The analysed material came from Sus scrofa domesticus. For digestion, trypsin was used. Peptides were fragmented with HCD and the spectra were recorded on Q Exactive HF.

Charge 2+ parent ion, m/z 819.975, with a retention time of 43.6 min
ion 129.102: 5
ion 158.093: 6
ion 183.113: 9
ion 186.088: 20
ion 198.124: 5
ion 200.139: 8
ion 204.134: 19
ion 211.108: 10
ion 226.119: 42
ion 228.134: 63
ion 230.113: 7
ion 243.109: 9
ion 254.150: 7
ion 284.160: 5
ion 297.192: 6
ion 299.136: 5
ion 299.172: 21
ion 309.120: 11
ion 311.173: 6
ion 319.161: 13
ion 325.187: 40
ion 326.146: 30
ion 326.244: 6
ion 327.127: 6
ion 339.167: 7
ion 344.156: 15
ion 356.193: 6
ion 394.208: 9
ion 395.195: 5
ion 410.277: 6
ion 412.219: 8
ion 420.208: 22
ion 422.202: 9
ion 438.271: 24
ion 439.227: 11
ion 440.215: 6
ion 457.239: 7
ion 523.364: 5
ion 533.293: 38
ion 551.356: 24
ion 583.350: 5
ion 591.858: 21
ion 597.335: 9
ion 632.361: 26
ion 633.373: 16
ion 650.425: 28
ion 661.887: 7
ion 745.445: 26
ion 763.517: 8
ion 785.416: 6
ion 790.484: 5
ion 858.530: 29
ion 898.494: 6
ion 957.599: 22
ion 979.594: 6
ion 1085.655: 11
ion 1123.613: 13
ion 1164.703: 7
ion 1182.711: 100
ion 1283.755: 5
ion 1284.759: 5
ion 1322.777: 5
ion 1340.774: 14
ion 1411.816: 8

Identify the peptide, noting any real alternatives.
INAGTPQVLLVLTDGK (confidence 99%)

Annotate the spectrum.
129.102 y1-H2O; 158.093 internal NA-CO; 186.088 internal NA; 198.124 internal PQ-CO; 200.139 a2; 204.134 y2; 211.108 b2-NH3; 226.119 internal PQ; 228.134 b2; 230.113 internal AGT; 243.109 internal NAG; 299.172 b3; 319.161 y3; 325.187 internal PQV; 326.244 internal VLL; 339.167 b4-NH3; 344.156 internal NAGT; 356.193 b4; 420.208 y4; 438.271 internal PQVL; 439.227 b5-H2O; 440.215 b5-NH3; 457.239 b5; 533.293 y5; 551.356 internal PQVLL; 583.350 y11-NH3^2+; 591.858 y11^2+; 632.361 y6; 633.373 y12-H2O^2+; 650.425 internal PQVLLV; 661.887 y13-H2O^2+; 745.445 y7; 858.530 y8; 957.599 y9; 1085.655 y10; 1164.703 y11-H2O; 1182.711 y11; 1283.755 y12; 1284.759 y12 isotope; 1322.777 y13-H2O; 1340.774 y13; 1411.816 y14
Probable second peptide in the scan: C(+57.02)TATNAAGTTQSHVLLLVQALPQISTPPEVR [z=4] - 597.335 y5; 785.416 y7; 898.494 y8; 1123.613 y10